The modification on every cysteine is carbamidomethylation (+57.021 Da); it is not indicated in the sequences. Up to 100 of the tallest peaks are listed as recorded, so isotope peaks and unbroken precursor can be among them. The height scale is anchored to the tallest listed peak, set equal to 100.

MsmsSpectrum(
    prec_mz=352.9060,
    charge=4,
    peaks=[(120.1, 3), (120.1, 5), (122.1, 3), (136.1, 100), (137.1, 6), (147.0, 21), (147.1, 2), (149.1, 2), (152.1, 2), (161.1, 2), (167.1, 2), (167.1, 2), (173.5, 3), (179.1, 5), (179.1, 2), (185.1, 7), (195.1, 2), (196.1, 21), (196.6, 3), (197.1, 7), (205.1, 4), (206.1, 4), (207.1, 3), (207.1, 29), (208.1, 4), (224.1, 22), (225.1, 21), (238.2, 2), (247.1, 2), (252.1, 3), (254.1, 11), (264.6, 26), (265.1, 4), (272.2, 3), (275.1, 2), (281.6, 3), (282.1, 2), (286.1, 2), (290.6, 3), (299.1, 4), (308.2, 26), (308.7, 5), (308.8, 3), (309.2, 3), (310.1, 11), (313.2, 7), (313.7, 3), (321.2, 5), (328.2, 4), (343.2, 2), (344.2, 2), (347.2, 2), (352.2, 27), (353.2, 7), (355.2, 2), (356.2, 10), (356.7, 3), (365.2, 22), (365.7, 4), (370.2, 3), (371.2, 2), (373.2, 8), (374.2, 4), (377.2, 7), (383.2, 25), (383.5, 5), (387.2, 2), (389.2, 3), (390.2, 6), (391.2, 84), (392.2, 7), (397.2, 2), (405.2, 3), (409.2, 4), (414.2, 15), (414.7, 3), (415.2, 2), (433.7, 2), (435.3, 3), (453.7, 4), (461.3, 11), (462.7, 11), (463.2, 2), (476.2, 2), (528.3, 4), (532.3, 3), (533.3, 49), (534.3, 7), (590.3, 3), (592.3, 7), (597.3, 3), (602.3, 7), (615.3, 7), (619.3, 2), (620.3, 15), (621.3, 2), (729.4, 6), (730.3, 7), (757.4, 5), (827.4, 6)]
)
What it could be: {"YGR[+10.0083]PPDS[+79.9663]HHSR[+10.0083]": 0.70, "YGR[+10.0083]PPDSHHS[+79.9663]R[+10.0083]": 0.25}
The doubt is over which residue is modified.
Taxon: Homo sapiens
Measured neutral mass: 1407.595 Da
Marked peaks (first sequence): [(185.1, "y1 +R[+10.0083]"), (272.2, "y2 +S"), (409.2, "y3 +H"), (387.2, "b3 +YGR[+10.0083]"), (254.1, "y2-H2O"), (308.2, "y5-H3PO4²⁺"), (730.3, "y6-H3PO4"), (827.4, "y7-H3PO4"), (414.2, "y7-H3PO4²⁺"), (462.7, "y8-H3PO4²⁺"), (383.2, "b7-H3PO4²⁺"), (391.2, "y3-H2O or y9-H2O³⁺"), (136.1, "Imm-Y")]

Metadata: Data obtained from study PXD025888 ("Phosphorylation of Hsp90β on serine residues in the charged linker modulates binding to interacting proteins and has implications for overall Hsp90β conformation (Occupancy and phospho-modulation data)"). Derived from Homo sapiens. Analysis was carried out on Orbitrap Fusion. MS2 resolution: low (0.5 m/z tolerance).